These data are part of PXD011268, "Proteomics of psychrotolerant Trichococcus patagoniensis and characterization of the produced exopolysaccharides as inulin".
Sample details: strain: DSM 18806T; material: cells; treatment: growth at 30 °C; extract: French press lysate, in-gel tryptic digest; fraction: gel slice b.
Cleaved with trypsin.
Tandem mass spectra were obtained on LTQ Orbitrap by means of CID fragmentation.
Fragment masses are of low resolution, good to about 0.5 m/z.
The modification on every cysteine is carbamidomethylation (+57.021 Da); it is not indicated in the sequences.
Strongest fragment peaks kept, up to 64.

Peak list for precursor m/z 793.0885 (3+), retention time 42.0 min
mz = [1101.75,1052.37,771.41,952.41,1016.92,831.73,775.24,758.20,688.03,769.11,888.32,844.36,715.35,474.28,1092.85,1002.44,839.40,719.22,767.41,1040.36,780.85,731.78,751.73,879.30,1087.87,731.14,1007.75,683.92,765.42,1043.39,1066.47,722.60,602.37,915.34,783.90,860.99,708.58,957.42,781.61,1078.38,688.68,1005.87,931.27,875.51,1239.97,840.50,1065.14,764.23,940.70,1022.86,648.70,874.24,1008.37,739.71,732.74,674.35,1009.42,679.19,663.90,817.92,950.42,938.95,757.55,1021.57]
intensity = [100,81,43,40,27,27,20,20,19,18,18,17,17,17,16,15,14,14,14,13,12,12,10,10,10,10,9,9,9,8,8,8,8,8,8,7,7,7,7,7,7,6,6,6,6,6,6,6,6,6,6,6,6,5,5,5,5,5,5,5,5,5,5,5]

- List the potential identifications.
  IALPKEYFQEGVSAEIQEAVR 99%

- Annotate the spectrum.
    474.28 y4
  602.37 y5
  715.35 y6
  844.36 y7
  1002.44 y9
  1040.36 y18 2+
  767.41 b14 2+
  831.73 b15 2+
  888.32 b16 2+
  952.41 b17 2+
  1016.92 b18 2+
  1052.37 b19 2+
  731.78 b13 2+ or y19 3+
  1101.75 b20 2+ or y10

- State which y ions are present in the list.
  y4, y5, y6, y7, y9 and y18.

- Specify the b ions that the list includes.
  b14, b15, b16, b17, b18 and b19.

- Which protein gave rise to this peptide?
  Glutamyl-tRNA(Gln) amidotransferase subunit A (gatA, A0A2T5IMB0), residues 259 to 279.